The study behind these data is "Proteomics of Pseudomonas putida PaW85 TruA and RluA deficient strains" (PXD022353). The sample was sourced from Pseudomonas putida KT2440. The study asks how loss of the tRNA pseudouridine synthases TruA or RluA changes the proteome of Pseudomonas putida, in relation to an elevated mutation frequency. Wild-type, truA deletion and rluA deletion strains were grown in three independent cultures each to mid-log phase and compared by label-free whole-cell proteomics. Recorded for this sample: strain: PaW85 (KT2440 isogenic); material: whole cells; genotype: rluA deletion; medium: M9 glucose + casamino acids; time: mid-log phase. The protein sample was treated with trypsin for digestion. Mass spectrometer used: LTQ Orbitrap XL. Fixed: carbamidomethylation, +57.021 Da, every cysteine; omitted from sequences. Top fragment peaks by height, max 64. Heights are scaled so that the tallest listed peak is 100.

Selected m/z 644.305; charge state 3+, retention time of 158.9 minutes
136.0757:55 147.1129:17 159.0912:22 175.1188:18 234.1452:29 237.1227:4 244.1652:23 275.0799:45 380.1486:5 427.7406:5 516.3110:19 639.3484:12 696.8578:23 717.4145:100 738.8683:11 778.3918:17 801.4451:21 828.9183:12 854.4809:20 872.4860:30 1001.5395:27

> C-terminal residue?
K, lysine.

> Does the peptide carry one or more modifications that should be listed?
None.

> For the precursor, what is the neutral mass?
The value is 1929.893 Da, the product of (m/z − 1.00728) and 3.

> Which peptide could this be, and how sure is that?
NCTYDYLFHPSVSISK, secure

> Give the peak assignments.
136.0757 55 immonium Y
147.1129 17 y1
159.0912 22 unknown
175.1188 18 unknown
234.1452 29 y2
237.1227 4 unknown
244.1652 23 unknown
275.0799 45 b2
380.1486 5 int(TYD)
427.7406 5 y8(2+)
516.3110 19 unknown
639.3484 12 y11(2+)
696.8578 23 y12(2+)
717.4145 100 y7
738.8683 11 unknown
778.3918 17 y13(2+)
801.4451 21 unknown
828.9183 12 y14(2+)
854.4809 20 y8
872.4860 30 unknown
1001.5395 27 y9

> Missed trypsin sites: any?
Missed sites: 0.

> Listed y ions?
y1, y2, y7, y8, y9, y11, y12, y13 and y14.